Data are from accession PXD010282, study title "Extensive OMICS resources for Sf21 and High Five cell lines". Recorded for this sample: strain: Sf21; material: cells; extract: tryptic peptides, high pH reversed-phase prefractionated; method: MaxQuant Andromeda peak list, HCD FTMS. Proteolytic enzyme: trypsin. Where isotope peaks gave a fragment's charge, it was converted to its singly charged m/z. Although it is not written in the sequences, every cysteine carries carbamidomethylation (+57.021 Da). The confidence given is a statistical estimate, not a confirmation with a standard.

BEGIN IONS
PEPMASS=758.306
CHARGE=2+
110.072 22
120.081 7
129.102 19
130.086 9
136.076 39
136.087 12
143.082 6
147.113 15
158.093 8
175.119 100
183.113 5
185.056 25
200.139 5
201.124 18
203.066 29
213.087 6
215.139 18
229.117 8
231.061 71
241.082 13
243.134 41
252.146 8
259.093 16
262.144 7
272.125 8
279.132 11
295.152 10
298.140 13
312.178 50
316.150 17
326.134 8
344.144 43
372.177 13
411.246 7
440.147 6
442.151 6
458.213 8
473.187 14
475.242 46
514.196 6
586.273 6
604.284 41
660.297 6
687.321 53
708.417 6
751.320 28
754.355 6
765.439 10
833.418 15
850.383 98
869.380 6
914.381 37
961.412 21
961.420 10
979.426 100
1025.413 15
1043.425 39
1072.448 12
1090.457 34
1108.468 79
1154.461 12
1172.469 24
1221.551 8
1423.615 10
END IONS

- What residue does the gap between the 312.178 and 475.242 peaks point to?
  gap=163.064; residue=tyrosine (Y); residue mass=163.063

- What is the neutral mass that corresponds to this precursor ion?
  1514.597 Da, found by subtracting 1.00728 from the m/z and multiplying the difference by 2.

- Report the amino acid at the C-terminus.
  Arginine, symbol R.

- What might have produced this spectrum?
  DDLEEYM[Oxidation]EYHR
Confidence: firm

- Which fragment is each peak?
  - 110.072: imm. H
- 136.076: imm. Y
- 158.093: y1-NH3
- 175.119: y1
- 201.124: internal-DL-CO
- 203.066: a2
- 215.139: internal-LE-CO
- 229.117: internal-DL
- 231.061: b2
- 241.082: internal-EE-H2O
- 243.134: internal-LE
- 259.093: internal-EE
- 295.152: y2-NH3
- 312.178: y2
- 316.150: a3
- 326.134: b3-H2O
- 344.144: b3
- 372.177: internal-LEE
- 440.147: internal-EYM[Oxidation]
- 458.213: y3-NH3
- 473.187: b4
- 475.242: y3
- 586.273: y4-H2O
- 604.284: y4
- 687.321: y5-CH4SO
- 751.320: y5
- 850.383: y6-CH4SO
- 914.381: y6
- 979.426: y7-CH4SO
- 1025.413: y7-H2O
- 1043.425: y7
- 1108.468: y8-CH4SO
- 1154.461: y8-H2O
- 1172.469: y8
- 1221.551: y9-CH4SO

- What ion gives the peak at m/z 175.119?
  Ion y1 is the peak at m/z 175.119: the last residue (R), charge 1+.

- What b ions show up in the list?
  b2, b3 and b4.

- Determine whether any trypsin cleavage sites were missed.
  Zero missed sites.